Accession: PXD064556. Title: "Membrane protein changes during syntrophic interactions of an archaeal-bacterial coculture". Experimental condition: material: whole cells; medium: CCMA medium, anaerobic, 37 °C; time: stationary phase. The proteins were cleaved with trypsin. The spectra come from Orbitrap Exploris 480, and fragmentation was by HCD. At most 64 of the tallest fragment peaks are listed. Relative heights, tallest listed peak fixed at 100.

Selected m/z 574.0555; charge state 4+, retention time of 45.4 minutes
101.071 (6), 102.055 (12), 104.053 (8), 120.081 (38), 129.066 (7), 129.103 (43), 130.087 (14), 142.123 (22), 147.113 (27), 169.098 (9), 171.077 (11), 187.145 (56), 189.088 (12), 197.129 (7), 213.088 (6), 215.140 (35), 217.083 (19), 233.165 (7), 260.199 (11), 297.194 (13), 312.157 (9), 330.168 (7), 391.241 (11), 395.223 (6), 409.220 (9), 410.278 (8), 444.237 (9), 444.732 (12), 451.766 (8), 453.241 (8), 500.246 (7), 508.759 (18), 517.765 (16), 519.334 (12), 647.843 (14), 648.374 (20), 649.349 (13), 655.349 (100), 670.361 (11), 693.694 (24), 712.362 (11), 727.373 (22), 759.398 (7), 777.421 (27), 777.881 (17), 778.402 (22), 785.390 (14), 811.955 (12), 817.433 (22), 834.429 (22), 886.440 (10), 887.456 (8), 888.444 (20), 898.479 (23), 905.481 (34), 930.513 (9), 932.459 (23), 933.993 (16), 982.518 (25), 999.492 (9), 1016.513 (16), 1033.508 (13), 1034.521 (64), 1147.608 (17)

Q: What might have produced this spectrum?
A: ITDPAKLMEFIEQEEKMLK - 99%

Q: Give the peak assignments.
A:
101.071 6 immonium Q
102.055 12 immonium E
104.053 8 immonium M
120.081 38 immonium F
129.066 7 unknown
129.103 43 y1-H2O
130.087 14 y1-NH3
142.123 22 unknown
147.113 27 y1
169.098 9 internal-PA
171.077 11 unknown
187.145 56 a2
189.088 12 internal-TD-CO
197.129 7 b2-H2O
213.088 6 internal-DP
215.140 35 b2
217.083 19 internal-TD
233.165 7 unknown
260.199 11 y2
297.194 13 internal-PAK
312.157 9 b3-H2O
330.168 7 b3
391.241 11 y3
395.223 6 unknown
409.220 9 unknown
410.278 8 internal-PAKL
444.237 9 y7-H2O^2
444.732 12 y7-NH3^2
451.766 8 unknown
453.241 8 y7^2
500.246 7 unknown
508.759 18 y8-H2O^2
517.765 16 y8^2
519.334 12 y4
647.843 14 y10^2
648.374 20 y5
649.349 13 unknown
655.349 100 y16^3
670.361 11 internal-PAKLME
693.694 24 y17^3
712.362 11 y11^2
727.373 22 y18^3
759.398 7 unknown
777.421 27 y6
777.881 17 y12^2
778.402 22 unknown
785.390 14 unknown
811.955 12 unknown
817.433 22 unknown
834.429 22 y13^2
886.440 10 unknown
887.456 8 unknown
888.444 20 y7-NH3
898.479 23 y14^2
905.481 34 y7
930.513 9 unknown
932.459 23 unknown
933.993 16 y15^2
982.518 25 y16^2
999.492 9 unknown
1016.513 16 y8-H2O
1033.508 13 unknown
1034.521 64 y8
1147.608 17 y9

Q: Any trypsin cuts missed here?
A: Total missed: 2 (after K6 and K16).

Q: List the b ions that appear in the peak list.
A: b2 and b3.

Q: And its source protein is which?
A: Thermosome subunit (H0S71_04300, A0A7J9S155, Methanococcus maripaludis), residues 252 to 270 (not unique: other genes encoding it, 3).